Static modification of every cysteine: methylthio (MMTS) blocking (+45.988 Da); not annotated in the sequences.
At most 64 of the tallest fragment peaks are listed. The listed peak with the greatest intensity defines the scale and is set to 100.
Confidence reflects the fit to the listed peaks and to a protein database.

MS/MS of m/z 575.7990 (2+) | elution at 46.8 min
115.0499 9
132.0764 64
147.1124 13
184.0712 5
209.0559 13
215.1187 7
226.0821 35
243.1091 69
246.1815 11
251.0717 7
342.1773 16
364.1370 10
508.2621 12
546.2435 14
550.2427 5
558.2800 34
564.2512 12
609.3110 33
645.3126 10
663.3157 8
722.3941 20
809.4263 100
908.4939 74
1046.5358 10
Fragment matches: 147.1124: y1, 226.0821: b2-NH3, 243.1091: b2, 246.1815: y2, 342.1773: b3, 364.1370: LTC internal, 508.2621: y4, 609.3110: y5, 722.3941: y6, 809.4263: y7, 908.4939: y8
Candidate: NQVSLTCLVK
P(correct): 99%
Molecular formula: C48H87N13O15S2
Calculated monoisotopic mass: 1149.5886 Da
Precursor error: -4.5 ppm
Matched intensity: 66%
Observed mass: 1149.583 Da

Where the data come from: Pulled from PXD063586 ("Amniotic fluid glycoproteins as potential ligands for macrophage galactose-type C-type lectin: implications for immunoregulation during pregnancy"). The origin of the sample is Homo sapiens. Sample details: material: amniotic fluid. Digest: trypsin. Instrument = Orbitrap Exploris 480.